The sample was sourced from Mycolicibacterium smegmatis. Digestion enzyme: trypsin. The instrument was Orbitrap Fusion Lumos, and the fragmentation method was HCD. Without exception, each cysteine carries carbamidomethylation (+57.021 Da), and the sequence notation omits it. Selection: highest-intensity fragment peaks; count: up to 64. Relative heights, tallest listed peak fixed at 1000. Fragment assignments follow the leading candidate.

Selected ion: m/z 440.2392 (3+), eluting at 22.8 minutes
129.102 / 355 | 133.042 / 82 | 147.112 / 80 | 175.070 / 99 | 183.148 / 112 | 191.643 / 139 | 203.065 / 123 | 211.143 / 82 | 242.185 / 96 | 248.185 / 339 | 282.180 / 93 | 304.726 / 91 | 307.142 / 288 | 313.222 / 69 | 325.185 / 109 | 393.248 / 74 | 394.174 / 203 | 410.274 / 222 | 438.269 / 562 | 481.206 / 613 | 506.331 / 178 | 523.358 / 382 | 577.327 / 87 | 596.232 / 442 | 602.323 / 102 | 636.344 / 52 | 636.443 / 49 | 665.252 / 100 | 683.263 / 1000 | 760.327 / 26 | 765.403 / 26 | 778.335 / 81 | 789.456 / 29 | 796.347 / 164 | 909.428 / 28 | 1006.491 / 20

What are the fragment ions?
y1+ 147.112
y2+ 307.142
y3+ 394.174
y4+ 481.206
y5+ 596.232
y6+ 683.263
y7+ 796.347
y8+ 909.428
y9+ 1006.491
b2+ 242.185
b3+ 313.222
b4+ 410.274
b5+ 523.358
b6+ 636.443
y1-H2O+ 129.102
y6-H2O+ 665.252
y7-H2O+ 778.335
b4-NH3+ 393.248
b5-NH3+ 506.331
internal SS 175.070
internal PI-CO 183.148
internal SD 203.065
internal PI 211.143
internal API 282.180
imm(C(cam)) 133.042

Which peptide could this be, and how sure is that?
1. LKAPILSDSSCK (0.99)

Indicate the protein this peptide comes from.
Serine protease 1 (PRSS1, P00760, Bos taurus), residues 161 to 172.

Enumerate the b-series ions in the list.
b2, b3, b4, b5 and b6.

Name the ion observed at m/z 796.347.
The ion y7+ gives the peak at m/z 796.347; it corresponds to the last 7 residues (LSDSSCK), charge 1+.